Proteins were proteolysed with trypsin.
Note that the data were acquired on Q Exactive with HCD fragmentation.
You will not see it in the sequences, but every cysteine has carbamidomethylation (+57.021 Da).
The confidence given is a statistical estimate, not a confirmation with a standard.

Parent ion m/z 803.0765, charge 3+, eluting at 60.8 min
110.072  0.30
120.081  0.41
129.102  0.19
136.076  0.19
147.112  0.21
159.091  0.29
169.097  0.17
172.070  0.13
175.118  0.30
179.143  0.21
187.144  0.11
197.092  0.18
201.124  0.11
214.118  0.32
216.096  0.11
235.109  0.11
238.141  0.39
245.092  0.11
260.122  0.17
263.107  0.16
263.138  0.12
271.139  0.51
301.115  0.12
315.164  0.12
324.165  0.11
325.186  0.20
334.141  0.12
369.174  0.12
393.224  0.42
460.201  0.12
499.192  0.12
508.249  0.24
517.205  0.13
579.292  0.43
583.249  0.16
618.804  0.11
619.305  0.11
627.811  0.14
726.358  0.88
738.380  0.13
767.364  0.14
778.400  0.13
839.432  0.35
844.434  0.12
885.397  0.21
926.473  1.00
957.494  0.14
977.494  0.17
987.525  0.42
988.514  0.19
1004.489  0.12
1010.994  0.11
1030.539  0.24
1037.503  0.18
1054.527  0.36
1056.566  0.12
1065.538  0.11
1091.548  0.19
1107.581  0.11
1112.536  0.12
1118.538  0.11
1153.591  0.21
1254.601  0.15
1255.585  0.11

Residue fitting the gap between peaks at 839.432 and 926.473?
Observed 87.041, residue mass 87.032, matched to serine (S).

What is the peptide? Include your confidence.
VNGVSALHSELM(ox)VQSLFADFAR (confidence 0.99)

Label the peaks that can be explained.
110.072 = imm(H); 120.081 = imm(F); 172.070 = int NG; 175.118 = y1; 197.092 = b2-NH3; 201.124 = int SL; 214.118 = b2; 216.096 = int QS; 271.139 = b3; 315.164 = int VQS; 334.141 = int FAD; 393.224 = y3; 508.249 = y4; 579.292 = y5; 618.804 = b12-H2O²⁺; 619.305 = b12-NH3²⁺; 627.811 = b12²⁺; 726.358 = y6; 839.432 = y7; 926.473 = y8; 1010.994 = y18-NH3²⁺; 1037.503 = y9-NH3; 1054.527 = y9; 1107.581 = b11; 1153.591 = y10; 1254.601 = b12

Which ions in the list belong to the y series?
y1, y3, y4, y5, y6, y7, y8, y9 and y10.

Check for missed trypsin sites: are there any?
Missed sites: 0.

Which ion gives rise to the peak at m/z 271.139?
For m/z 271.139, the assignment is b3: the first 3 residues (VNG), charge 1+.